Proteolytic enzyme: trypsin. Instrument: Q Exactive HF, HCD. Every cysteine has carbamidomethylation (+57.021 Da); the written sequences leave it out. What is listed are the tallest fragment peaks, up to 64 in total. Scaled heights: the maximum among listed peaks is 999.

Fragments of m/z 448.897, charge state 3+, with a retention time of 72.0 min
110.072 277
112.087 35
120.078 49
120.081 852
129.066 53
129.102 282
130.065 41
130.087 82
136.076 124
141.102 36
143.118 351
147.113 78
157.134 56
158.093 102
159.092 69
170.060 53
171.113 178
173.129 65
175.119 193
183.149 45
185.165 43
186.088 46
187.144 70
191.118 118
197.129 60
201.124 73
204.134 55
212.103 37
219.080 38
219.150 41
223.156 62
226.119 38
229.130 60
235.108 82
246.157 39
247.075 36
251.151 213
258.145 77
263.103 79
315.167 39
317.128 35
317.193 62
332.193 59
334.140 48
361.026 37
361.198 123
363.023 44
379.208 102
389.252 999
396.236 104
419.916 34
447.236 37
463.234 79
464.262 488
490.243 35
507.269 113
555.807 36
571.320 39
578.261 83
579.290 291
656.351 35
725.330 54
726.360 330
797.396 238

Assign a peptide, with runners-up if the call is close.
HLQQLFDMGQK
Probability: 99%

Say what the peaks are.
[(120.081, "F immonium"), (129.102, "y1-18"), (110.072, "H immonium"), (251.151, "b2"), (361.198, "b3-18"), (507.269, "b4"), (379.208, "b3"), (578.261, "y5"), (130.087, "y1-17"), (463.234, "y4"), (147.113, "y1"), (258.145, "y2-17"), (223.156, "a2"), (332.193, "y3"), (725.330, "y6"), (315.167, "y3-17"), (490.243, "b4-17"), (317.128, "int MGQ")]
Another precursor seems to contribute: VAFDFAAR, charge 2, m/z 448.74; its peaks: b2 171.113, y1 175.119, y2 246.157, y3 317.193, y4 464.262, y5 579.290, y6 726.360, y7 797.396